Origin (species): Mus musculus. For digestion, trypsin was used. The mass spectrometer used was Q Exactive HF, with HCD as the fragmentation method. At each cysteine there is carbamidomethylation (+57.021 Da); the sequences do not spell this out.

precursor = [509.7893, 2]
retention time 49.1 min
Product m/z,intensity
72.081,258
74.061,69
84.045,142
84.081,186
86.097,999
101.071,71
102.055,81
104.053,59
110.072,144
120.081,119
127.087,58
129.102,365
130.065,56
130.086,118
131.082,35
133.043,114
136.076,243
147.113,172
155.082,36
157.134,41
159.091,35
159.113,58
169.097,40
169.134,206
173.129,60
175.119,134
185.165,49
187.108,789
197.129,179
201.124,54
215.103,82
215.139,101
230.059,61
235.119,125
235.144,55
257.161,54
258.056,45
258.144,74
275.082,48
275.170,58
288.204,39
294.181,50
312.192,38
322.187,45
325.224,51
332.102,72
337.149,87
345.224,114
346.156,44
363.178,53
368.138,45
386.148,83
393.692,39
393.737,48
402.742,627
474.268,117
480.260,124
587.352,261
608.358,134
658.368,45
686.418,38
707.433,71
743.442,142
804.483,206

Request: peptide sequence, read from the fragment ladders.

With m/z 509.7893 and charge 2+, the precursor has a neutral mass of 1017.564 Da.

From the C-terminus, the y series, with water plus one proton (19.018) as its origin:
y1 147.113: +128.095 = K
y2 294.181: +147.068 = F
y3 480.260: +186.079 = W
y4 608.358: +128.098 = K
y5 707.433: +99.075 = V
y6 804.483: +97.050 = P
Last y ion to whole peptide (MH+): 214.09 = a gap that fits D + V (order open)

Result: (214.09 Da)PVKWFK, incomplete where a mass is shown.

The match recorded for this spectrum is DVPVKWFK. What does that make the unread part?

214.09 Da is DV, whose residues add up to 214.095.
Calculated mass 1017.565 Da; observed 1017.564 Da.

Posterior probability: 99%
Labelled peaks:
- 72.08: imm V
- 84.08: imm K-17
- 120.08: imm F
- 129.10: y1-18
- 130.09: y1-17
- 147.11: y1
- 159.09: imm W
- 187.11: a2
- 215.10: b2
- 294.18: y2
- 325.22: int. PVK
- 402.74: y6^2
- 480.26: y3
- 608.36: y4
- 658.37: int. PVKWF
- 707.43: y5
- 804.48: y6